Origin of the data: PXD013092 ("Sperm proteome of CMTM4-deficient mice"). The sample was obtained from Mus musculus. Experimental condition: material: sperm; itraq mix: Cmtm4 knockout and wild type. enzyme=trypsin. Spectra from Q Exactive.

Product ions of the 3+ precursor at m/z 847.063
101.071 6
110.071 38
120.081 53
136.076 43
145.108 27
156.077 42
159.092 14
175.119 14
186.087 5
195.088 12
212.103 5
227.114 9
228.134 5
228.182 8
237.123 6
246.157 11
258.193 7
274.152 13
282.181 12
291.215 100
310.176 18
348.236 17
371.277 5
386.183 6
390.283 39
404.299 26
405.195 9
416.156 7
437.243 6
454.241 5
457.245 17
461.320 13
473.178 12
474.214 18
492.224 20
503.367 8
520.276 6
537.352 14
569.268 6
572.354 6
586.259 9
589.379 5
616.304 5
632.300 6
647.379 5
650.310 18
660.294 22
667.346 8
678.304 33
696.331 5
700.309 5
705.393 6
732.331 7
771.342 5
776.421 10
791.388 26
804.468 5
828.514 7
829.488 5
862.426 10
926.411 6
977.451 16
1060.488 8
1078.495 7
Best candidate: [iTRAQ4plex]-EMSWIADTYASTIGHYDINAH
Assignment confidence: almost certain, 99%
Theoretical neutral mass: 2538.1607 Da
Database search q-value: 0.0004
Measured neutral mass: 2538.167 Da
Order taken from the database: Y9-I13, G14-H15, I18-N19
Fragment matches:
101.071 6 none
110.071 38 imm H
120.081 53 none
136.076 43 imm Y
145.108 27 cleaved tag
156.077 42 y(1)
159.092 14 imm W
175.119 14 none
186.087 5 none
195.088 12 none
212.103 5 none
227.114 9 y(2)
228.134 5 none
228.182 8 none
237.123 6 none
246.157 11 a(1)
258.193 7 none
274.152 13 b(1)
282.181 12 none
291.215 100 none
310.176 18 none
348.236 17 none
371.277 5 none
386.183 6 none
390.283 39 none
404.299 26 none
405.195 9 b(2)
416.156 7 internal HYD
437.243 6 none
454.241 5 y(4)
457.245 17 none
461.320 13 none
473.178 12 internal GHYD
474.214 18 b(3)-H2O
492.224 20 b(3)
503.367 8 none
520.276 6 none
537.352 14 none
569.268 6 y(5)
572.354 6 none
586.259 9 none
589.379 5 none
616.304 5 none
632.300 6 none
647.379 5 none
650.310 18 a(4)
660.294 22 b(4)-H2O
667.346 8 none
678.304 33 b(4)
696.331 5 none
700.309 5 none
705.393 6 none
732.331 7 y(6)
771.342 5 none
776.421 10 none
791.388 26 b(5)
804.468 5 none
828.514 7 none
829.488 5 none
862.426 10 b(6)
926.411 6 y(8)
977.451 16 b(7)
1060.488 8 b(8)-H2O
1078.495 7 b(8)